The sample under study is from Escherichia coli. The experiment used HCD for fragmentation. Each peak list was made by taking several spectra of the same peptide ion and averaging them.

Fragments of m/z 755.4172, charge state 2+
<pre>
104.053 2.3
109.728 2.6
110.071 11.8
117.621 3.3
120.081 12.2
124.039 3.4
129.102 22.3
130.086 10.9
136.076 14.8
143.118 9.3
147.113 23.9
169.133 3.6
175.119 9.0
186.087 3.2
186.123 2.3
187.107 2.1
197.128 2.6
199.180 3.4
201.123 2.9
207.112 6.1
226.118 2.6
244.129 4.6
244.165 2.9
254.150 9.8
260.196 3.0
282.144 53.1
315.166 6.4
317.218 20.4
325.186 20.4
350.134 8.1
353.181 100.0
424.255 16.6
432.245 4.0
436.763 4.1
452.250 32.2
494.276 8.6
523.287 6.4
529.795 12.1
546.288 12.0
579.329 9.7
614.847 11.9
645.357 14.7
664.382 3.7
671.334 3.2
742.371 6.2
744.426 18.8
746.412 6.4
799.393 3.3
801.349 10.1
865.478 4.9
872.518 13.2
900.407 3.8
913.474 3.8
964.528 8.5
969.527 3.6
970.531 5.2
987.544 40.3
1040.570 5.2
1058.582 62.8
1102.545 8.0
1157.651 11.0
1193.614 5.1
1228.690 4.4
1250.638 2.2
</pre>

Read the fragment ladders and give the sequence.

The precursor sits at m/z 755.4172 with charge 2+, so the neutral mass is 1508.820 Da.

For the y series, read from the C-terminus and start from water plus a proton (19.018):
y1 147.113: +128.095 = K
y2 260.196: +113.083 = L/I
y3 317.218: +57.022 = G
y4 432.245: +115.027 = D
y5 546.288: +114.043 = N
y6 645.357: +99.069 = V
y7 744.426: +99.069 = V
y8 872.518: +128.092 = K
y9 987.544: +115.026 = a gap consistent with D
y10 1058.582: +71.038 = A
y11 1157.651: +99.069 = V
y12 1228.690: +71.039 = A
MH+ - last y ion: 281.14 = a gap, left open

b series, reading in from the N-terminus, initial value a proton (1.007):
b? 282.144: +281.137 = a gap, left open
b? 353.181: +71.037 = A
b? 452.250: +99.069 = V
b? 523.287: +71.037 = A
b? 865.478: +342.191 = a gap, perhaps R + W
b? 1193.614: +328.136 = a gap, left open
b? 1250.638: +57.024 = G
Last b ion to whole peptide (MH+, less water): 241.18 = a gap, perhaps K + L/I

That gives (281.137 Da)AVA(115.026 Da)KVVNDGLK; these steps do not settle the rest. I and L are not distinguished.

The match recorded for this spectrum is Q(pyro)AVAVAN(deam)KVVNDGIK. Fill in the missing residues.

281.137 Da is Q(pyro)AV, whose residues add up to 281.138.
115.026 Da is N(deam), whose residues add up to 115.027.
Its calculated mass is 1508.820 Da, and the precursor gives 1508.820.

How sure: 0.99
Explained peaks: [(147.113, "y1"), (260.196, "y2"), (317.218, "y3"), (432.245, "y4"), (546.288, "y5"), (645.357, "y6"), (744.426, "y7"), (872.518, "y8"), (436.763, "y8²⁺"), (987.544, "y9"), (494.276, "y9²⁺"), (1058.582, "y10"), (529.795, "y10²⁺"), (1157.651, "y11"), (579.329, "y11²⁺"), (1228.690, "y12"), (614.847, "y12²⁺"), (664.382, "y13²⁺"), (282.144, "b3"), (353.181, "b4"), (452.250, "b5"), (523.287, "b6"), (865.478, "b9"), (1193.614, "b12"), (1250.638, "b13"), (129.102, "y1-H2O"), (130.086, "y1-NH3"), (969.527, "y9-H2O"), (1040.570, "y10-H2O"), (254.150, "a3"), (325.186, "a4"), (424.255, "a5"), (746.412, "prec-H2O²⁺"), (244.129, "int N(deam)K"), (315.166, "int AN(deam)K")]